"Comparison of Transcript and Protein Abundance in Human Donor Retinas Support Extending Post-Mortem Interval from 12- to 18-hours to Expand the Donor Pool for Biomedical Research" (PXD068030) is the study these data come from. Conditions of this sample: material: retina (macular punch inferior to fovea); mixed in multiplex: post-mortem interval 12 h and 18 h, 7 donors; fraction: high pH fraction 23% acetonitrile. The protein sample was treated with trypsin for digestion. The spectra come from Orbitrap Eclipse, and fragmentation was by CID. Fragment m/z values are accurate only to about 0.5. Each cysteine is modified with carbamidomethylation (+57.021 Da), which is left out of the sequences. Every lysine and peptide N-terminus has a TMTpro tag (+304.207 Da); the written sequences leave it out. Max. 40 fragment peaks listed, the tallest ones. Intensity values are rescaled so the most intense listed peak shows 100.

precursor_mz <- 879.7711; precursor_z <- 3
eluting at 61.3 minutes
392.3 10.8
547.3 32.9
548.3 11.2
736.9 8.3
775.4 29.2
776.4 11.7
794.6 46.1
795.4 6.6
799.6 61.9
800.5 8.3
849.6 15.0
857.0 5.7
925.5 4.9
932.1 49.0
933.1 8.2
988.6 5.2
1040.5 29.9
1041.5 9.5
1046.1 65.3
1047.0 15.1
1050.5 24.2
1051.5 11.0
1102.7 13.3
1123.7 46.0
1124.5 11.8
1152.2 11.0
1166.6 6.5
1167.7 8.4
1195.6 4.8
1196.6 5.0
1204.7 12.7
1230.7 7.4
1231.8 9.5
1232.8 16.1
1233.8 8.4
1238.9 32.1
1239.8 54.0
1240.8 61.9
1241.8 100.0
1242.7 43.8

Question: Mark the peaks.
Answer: y(4) 547.3, y(6) +LD 775.4, y(8) +CD 1050.5, y(10)^2 +KD 799.6, y(11)^2 +D 857.0, y(15)^2 1123.7, b(1) +S 392.3, b(5) 925.5, b(6) +D 1040.5, b(7)^2 +K 736.9, b(8)^2 +D 794.6, b(10)^2 +CD 932.1, b(11)^2 +L 988.6, b(12)^2 +D 1046.1, b(13)^2 +I 1102.7, b(14)^2 +V 1152.2, y(4) isotope 548.3, y(6) isotope 776.4, b(6) isotope 1041.5, y(8) isotope 1051.5

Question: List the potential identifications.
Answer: SPCYIDKDCDLDIVCR
Est. probability: 99%

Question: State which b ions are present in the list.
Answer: b1, b5, b6, b7, b8, b10, b11, b12, b13 and b14.

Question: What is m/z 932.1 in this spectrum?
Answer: The peak at m/z 932.1 is assigned to b(10)^2, which represents the first 10 residues (SPCYIDKDCD), charge 2+.